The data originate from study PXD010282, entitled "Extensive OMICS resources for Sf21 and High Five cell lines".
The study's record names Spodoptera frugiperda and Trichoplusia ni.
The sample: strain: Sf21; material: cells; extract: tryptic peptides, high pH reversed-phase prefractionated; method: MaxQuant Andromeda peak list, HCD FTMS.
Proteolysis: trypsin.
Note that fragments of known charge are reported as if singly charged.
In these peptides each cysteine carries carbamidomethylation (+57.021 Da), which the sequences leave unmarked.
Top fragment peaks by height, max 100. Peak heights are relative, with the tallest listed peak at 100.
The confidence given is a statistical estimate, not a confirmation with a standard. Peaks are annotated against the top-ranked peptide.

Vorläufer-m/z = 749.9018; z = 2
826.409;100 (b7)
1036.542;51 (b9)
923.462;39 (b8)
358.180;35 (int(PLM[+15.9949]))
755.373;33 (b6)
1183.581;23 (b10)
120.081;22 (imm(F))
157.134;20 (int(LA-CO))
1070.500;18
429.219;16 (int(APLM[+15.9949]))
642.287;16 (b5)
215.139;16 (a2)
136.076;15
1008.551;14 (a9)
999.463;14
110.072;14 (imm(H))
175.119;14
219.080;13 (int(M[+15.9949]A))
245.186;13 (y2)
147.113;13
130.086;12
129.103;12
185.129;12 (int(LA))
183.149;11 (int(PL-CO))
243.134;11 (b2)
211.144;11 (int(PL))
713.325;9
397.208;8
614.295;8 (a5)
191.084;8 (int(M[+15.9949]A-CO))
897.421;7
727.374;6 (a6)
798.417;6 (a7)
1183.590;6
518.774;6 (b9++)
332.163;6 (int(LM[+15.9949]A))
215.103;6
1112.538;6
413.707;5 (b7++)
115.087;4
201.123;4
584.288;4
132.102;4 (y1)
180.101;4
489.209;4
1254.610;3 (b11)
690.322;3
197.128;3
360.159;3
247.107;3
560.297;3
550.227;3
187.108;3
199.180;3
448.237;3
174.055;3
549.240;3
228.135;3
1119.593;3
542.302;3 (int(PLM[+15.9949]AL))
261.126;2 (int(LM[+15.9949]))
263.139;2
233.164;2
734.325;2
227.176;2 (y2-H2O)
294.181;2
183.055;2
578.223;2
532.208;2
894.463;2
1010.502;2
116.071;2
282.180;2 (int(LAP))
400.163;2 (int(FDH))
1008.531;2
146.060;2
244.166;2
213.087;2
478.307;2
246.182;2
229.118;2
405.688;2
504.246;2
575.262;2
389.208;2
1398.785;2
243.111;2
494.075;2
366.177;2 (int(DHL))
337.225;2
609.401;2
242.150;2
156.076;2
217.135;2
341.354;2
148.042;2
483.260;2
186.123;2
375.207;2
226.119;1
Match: IEFDHLAPLM[+15.9949]ALL
Reliability: 99%
Mods: oxidation on M10
Elemental formula: C70H111N15O19S
Precursor mass error: -0.7 ppm
Bond coverage: 9 of 12
Stretches of unproven order: I1-E2, F3-H5